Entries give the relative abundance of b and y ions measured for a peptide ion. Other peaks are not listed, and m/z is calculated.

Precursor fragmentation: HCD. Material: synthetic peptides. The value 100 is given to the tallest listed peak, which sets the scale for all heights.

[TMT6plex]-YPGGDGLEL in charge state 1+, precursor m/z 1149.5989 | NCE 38
261.145 ... 1 y2
393.234 ... 100 b1
490.286 ... 5 b2
547.308 ... 11 b3
604.329 ... 6 b4
719.356 ... 29 b5
757.373 ... 16 y8
776.378 ... 9 b6
889.462 ... 4 b7
1018.504 ... 4 b8

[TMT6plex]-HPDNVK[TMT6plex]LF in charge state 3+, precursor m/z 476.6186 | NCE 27
166.086 ... 9 y1
279.170 ... 22 y2
290.158 ... 57 b3²⁺
347.180 ... 100 b4²⁺
367.229 ... 87 b1
396.714 ... 39 b5²⁺
531.313 ... 17 y7²⁺
575.343 ... 74 b6²⁺
579.309 ... 9 b3
631.885 ... 4 b7²⁺
636.428 ... 61 y3
693.352 ... 17 b4
735.497 ... 9 y4
849.540 ... 9 y5

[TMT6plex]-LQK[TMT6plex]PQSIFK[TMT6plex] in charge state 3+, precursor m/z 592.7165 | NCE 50
343.254 ... 100 b1
376.276 ... 57 y1
414.789 ... 14 b3²⁺
471.313 ... 80 b2
523.344 ... 59 y2
527.345 ... 11 b5²⁺
570.861 ... 9 b6²⁺
636.428 ... 13 y3
653.418 ... 3 y7²⁺
723.460 ... 23 y4
828.571 ... 4 b3
851.519 ... 6 y5
948.572 ... 28 y6

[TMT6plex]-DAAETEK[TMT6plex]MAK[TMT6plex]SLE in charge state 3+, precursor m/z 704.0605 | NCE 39
148.060 ... 8 y1
345.197 ... 100 b1
416.234 ... 31 b2
487.271 ... 26 b3
602.335 ... 22 b7²⁺
616.314 ... 31 b4
632.889 ... 14 y7²⁺
667.855 ... 12 b8²⁺
697.410 ... 7 y8²⁺
703.374 ... 19 b9²⁺
705.434 ... 11 y4
717.362 ... 15 b5
747.934 ... 5 y9²⁺
776.472 ... 18 y5
812.455 ... 3 y10²⁺
846.404 ... 17 b6
847.974 ... 9 y11²⁺
883.492 ... 11 y12²⁺
907.512 ... 13 y6

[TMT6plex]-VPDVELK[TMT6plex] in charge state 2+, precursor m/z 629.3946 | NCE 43
329.239 ... 100 b1
376.276 ... 65 y1
426.291 ... 1 b2
489.360 ... 49 y2
541.318 ... 33 b3
618.402 ... 23 y3
640.387 ... 4 b4
717.471 ... 30 y4
769.429 ... 9 b5
832.498 ... 9 y5
882.513 ... 2 b6
929.551 ... 47 y6

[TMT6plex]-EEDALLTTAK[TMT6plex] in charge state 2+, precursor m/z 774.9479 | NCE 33
359.213 ... 35 b1
376.276 ... 51 y1
447.313 ... 34 y2
488.255 ... 24 b2
548.361 ... 35 y3
603.282 ... 100 b3
649.408 ... 53 y4
674.319 ... 44 b4
762.492 ... 42 y5
787.404 ... 58 b5
875.576 ... 14 y6
900.488 ... 32 b6
946.613 ... 35 y7
1001.535 ... 10 b7
1061.640 ... 8 y8
1102.583 ... 4 b8
1173.620 ... 4 b9
1190.683 ... 7 y9

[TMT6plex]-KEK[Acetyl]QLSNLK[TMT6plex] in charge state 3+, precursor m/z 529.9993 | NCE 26
302.205 ... 4 y3²⁺
329.210 ... 42 b3²⁺
345.721 ... 2 y4²⁺
376.276 ... 100 y1
393.240 ... 57 b4²⁺
402.263 ... 8 y5²⁺
449.782 ... 60 b5²⁺
466.292 ... 5 y6²⁺
487.308 ... 29 b2
489.360 ... 44 y2
493.298 ... 26 b6²⁺
550.319 ... 10 b7²⁺
551.345 ... 4 y7²⁺
603.403 ... 58 y3
606.861 ... 35 b8²⁺
657.413 ... 28 b3
690.435 ... 87 y4
785.472 ... 35 b4
803.519 ... 26 y5
898.556 ... 8 b5
931.577 ... 3 y6

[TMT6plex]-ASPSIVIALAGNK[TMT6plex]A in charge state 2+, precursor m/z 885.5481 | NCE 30
301.207 ... 58 b1
388.239 ... 100 b2
447.313 ... 13 y2
485.292 ... 6 b3
561.356 ... 17 y3
572.324 ... 16 b4
618.377 ... 65 y4
685.408 ... 53 b5
689.414 ... 58 y5
784.477 ... 70 b6
802.498 ... 38 y6
841.024 ... 89 b13²⁺
873.536 ... 72 y7
897.561 ... 42 b7
968.598 ... 43 b8
986.620 ... 50 y8
1081.682 ... 33 b9
1085.688 ... 47 y9
1152.719 ... 20 b10
1198.772 ... 8 y10
1209.740 ... 7 b11
1382.857 ... 62 y12
1469.889 ... 21 y13

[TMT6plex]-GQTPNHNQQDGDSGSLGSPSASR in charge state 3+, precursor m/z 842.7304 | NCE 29
175.119 ... 17 y1
262.151 ... 7 y2
415.250 ... 15 b2
432.730 ... 63 b6²⁺
489.751 ... 86 b7²⁺
516.298 ... 45 b3
517.273 ... 51 y5
553.781 ... 69 b8²⁺
604.305 ... 31 y6
617.810 ... 39 b9²⁺
661.326 ... 55 y7
675.323 ... 66 b10²⁺
727.394 ... 74 b5
761.348 ... 51 b12²⁺
774.410 ... 19 y8
833.374 ... 13 b14²⁺
861.442 ... 13 y9
864.453 ... 33 b6
876.890 ... 17 b15²⁺
900.399 ... 10 y18²⁺
918.464 ... 32 y10
961.943 ... 16 b17²⁺
978.495 ... 13 b7
1005.496 ... 100 y11
1005.947 ... 13 y20²⁺
1106.554 ... 11 b8
1120.523 ... 16 y12
1177.544 ... 74 y13
1292.571 ... 74 y14
1420.630 ... 42 y15
1548.688 ... 21 y16
1662.731 ... 21 y17

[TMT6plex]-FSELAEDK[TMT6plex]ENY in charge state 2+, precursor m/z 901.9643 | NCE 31
377.239 ... 39 b1
464.271 ... 19 b2
593.313 ... 61 b3
689.885 ... 23 b8²⁺
706.397 ... 43 b4
754.406 ... 58 b9²⁺
777.434 ... 33 b5
782.425 ... 100 y4
811.427 ... 64 b10²⁺
897.452 ... 36 y5
906.477 ... 31 b6
1021.504 ... 87 b7
1026.494 ... 24 y6
1097.531 ... 38 y7
1210.615 ... 26 y8
1339.658 ... 11 y9
1426.690 ... 39 y10